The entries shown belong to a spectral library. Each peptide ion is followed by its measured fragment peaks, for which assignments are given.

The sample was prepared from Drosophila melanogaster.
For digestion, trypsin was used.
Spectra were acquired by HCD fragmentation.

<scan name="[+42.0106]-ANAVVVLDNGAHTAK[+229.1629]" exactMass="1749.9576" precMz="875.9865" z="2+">
<mz>110.071 112.087 114.055 120.081 136.076 147.113 158.093 159.092 171.077 171.150 173.150 175.119 186.088 189.128 199.144 228.098 230.171 239.115 240.135 248.181 271.141 285.156 289.208 299.135 317.203 334.208 343.214 353.183 370.209 376.277 377.239 398.204 447.314 464.264 487.306 490.324 497.273 548.362 578.322 596.340 667.410 685.421 756.461 757.389 760.382 803.440 813.479 910.497 927.523 1024.538 1025.521 1042.551 1137.625 1155.636 1165.561 1254.703 1261.620 1321.649 1335.760 1353.772 1592.816 1593.807 1595.810 1596.821</mz>
<y>12.5 1.8 9.0 5.7 5.4 1.9 3.7 1.9 2.0 2.0 2.2 7.8 3.4 8.8 3.7 50.0 29.4 1.9 2.6 1.8 13.6 3.4 2.1 100.0 4.5 3.6 3.1 3.4 4.3 13.8 3.2 53.6 13.5 3.3 2.6 1.8 14.5 21.9 2.7 2.0 2.6 19.4 4.5 2.4 2.0 3.1 8.3 2.6 12.5 2.4 2.3 12.6 2.4 15.9 2.2 10.9 1.9 2.6 1.9 9.0 3.3 5.7 3.4 3.9</y>
<assignment>"imm. H" "" "b1" "" "" "" "int(NA-CO)" "" "" "int(VV-CO)" "" "" "int(NA)" "" "int(VV)" "b2" "cleaved tag" "int(HT)" "" "" "a3" "int(NAV)" "" "b3" "" "" "" "" "a4" "y1" "" "b4" "y2" "y7++" "" "" "b5" "y3" "y9++" "b6" "y4-H2O" "y4" "y5" "" "" "" "y6" "y7-NH3" "y7" "y8-H2O" "y8-NH3" "y8" "y9-H2O" "y9" "" "y10" "" "" "y11-H2O" "y11" "" "" "" ""</assignment>
</scan>
Match probability: 99%

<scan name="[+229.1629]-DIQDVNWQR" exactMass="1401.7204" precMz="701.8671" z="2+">
<mz>101.071 106.117 110.072 112.087 115.087 116.071 120.739 132.081 138.604 154.061 158.092 159.092 160.749 170.060 171.088 173.150 175.119 176.160 187.108 188.160 201.123 204.113 214.119 215.103 225.135 230.170 242.150 244.093 248.181 252.098 268.140 269.124 273.135 273.212 280.129 284.103 286.151 298.118 298.139 300.155 301.129 303.177 315.144 330.233 343.161 345.197 357.177 400.198 430.286 438.177 455.203 458.281 472.231 475.307 489.257 558.345 586.274 586.341 603.299 629.382 800.436 914.479 1058.538 1244.601</mz>
<y>5.6 4.8 6.0 11.1 6.4 13.2 5.6 10.3 6.8 8.4 19.7 91.2 5.5 11.4 4.4 7.1 50.8 4.8 9.3 13.7 7.0 7.6 12.2 7.1 8.5 36.5 13.0 20.5 7.8 8.1 12.7 11.6 9.2 28.1 4.4 6.1 20.7 8.0 6.0 4.4 6.2 6.1 5.3 5.3 6.0 100.0 17.1 5.5 18.8 7.8 9.1 30.8 5.7 7.9 7.3 8.2 8.5 20.8 6.5 8.3 12.6 23.1 14.9 4.8</y>
<assignment>"imm. Q" "" "" "imm. R-NH3" "" "" "" "" "" "" "y1-NH3" "imm. W" "" "" "" "" "y1" "" "int(DV-CO)" "" "" "" "int(VN)" "int(DV)" "" "cleaved tag" "int(IQ)" "int(QD)" "" "" "" "" "int(NW-CO)" "" "" "" "y2-NH3" "" "" "" "int(NW)" "y2" "int(WQ)" "" "int(QDV)" "b1" "int(IQD)" "y6-H2O++" "a2" "" "" "b2" "y3-NH3" "" "y3" "a3" "y4-NH3" "b3" "y4" "" "b5" "b6" "y8" ""</assignment>
</scan>
Match probability: 99%